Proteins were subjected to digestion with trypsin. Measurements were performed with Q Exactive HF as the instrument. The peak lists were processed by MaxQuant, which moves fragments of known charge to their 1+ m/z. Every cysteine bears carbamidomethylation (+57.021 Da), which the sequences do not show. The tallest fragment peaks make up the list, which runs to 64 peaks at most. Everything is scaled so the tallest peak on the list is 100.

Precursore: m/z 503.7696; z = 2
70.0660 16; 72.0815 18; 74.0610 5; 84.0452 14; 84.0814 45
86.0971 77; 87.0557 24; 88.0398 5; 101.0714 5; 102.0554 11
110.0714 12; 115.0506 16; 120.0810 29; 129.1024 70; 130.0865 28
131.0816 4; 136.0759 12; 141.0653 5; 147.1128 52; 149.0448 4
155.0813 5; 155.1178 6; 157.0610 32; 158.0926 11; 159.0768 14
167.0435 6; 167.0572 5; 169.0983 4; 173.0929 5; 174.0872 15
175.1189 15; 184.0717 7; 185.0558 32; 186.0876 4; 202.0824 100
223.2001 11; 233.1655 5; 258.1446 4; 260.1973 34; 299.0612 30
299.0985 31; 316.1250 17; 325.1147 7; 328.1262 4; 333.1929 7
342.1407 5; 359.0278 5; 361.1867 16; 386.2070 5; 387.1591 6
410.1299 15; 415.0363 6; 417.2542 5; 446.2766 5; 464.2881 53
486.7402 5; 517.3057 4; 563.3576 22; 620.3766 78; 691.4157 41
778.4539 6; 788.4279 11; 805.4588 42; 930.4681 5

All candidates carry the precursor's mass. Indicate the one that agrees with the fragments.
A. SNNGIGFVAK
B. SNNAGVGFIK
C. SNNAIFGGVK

Answer: B, SNNAGVGFIK. Totals of matched b and y ions: 6 for A, 10 for B and 7 for C.

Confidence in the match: high
Identified fragments: {"imm V": 72.0815, "imm K-NH3": 84.0814, "imm L/I": 86.0971, "imm N": 87.0557, "imm F": 120.0810, "y1-H2O": 129.1024, "y1-NH3": 130.0865, "y1": 147.1128, "internal NA-CO": 158.0926, "a2": 174.0872, "b2-H2O": 184.0717, "b2-NH3": 185.0558, "internal NA": 186.0876, "b2": 202.0824, "y2": 260.1973, "b3-NH3": 299.0985, "b3": 316.1250, "internal GVGF": 361.1867, "b4": 387.1591, "y4-H2O": 446.2766, "y4": 464.2881, "y5": 563.3576, "y6": 620.3766, "y7": 691.4157, "y8-NH3": 788.4279, "y8": 805.4588}